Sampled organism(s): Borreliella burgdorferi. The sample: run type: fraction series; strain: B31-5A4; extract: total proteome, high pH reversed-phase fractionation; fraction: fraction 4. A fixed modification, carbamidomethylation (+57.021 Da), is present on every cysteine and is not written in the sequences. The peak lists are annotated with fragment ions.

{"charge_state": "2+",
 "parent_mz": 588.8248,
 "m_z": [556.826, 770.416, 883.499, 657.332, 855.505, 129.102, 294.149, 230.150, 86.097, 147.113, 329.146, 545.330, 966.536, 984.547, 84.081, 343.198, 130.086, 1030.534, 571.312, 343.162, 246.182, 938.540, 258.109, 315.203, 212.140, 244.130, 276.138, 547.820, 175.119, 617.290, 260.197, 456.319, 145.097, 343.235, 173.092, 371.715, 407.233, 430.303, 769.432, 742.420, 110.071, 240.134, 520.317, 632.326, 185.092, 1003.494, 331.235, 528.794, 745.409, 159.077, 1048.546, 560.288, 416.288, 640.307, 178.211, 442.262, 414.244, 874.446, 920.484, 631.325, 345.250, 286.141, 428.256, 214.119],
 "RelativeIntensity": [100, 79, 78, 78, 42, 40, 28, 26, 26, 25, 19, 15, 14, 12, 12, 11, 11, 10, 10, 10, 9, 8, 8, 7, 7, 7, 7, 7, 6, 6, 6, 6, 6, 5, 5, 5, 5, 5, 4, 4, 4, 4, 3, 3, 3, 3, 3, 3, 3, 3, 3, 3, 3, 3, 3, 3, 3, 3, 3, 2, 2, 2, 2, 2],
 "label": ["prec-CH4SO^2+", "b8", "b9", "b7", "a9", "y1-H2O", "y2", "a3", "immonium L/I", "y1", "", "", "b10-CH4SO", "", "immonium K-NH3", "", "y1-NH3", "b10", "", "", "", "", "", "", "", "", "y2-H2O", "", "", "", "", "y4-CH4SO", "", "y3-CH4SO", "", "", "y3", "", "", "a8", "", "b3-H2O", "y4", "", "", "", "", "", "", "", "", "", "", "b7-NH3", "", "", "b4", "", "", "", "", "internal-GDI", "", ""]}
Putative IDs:
  SGLRAGDIIM[+15.9949]K - 0.99
Molecular formula: C49H89N15O16S
Calculated mass: 1175.6332 Da
Precursor error: +1.5 ppm
Matched intensity: 73%
Precursor neutral mass: 1175.635 Da
Residues the ladder does not order: S1-R4, A5-D7